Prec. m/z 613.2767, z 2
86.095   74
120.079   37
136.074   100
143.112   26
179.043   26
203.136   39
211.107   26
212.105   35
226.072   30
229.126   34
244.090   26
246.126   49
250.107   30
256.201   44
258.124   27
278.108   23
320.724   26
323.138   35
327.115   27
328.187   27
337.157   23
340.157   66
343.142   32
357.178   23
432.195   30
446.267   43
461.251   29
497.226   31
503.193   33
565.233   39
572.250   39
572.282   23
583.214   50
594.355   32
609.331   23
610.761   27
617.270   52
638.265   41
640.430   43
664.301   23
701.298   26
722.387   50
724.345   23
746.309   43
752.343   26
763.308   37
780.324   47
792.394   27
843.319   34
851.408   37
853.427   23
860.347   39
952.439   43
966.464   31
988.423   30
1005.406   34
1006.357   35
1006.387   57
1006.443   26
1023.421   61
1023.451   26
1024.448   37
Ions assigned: 203.14 [y2], 244.09 [b2], 746.31 [b6], 860.35 [b7], 1023.42 [b8], 323.14 [b3-H2O], 565.23 [b5-H2O], 843.32 [b7-NH3], 1005.41 [b8-H2O], 1006.39 [b8-NH3], 340.16 [internal PNQ], 780.32 [internal PNQYNY], 86.10 [imm L/I], 136.07 [imm Y]
Potential peptides: {"ENPNQYNYIA": "fairly confident"}
PTMs: none
Molecular formula: C54H76N14O19
Monoisotopic mass: 1224.5411 Da
Source protein: Cullin-4B (CUL4B, Q13620)
Residues whose order the peaks leave open: E1-N2, P3-Y6, I9-A10

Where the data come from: The analysed material came from Homo sapiens. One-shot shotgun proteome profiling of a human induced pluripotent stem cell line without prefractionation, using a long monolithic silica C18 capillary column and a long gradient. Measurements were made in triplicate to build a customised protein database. Recorded for this sample: strain: 201B7 induced pluripotent stem cell line (passage 32); material: cell lysate tryptic digest. The peptides result from digestion with trypsin. Spectra from TripleTOF 5600.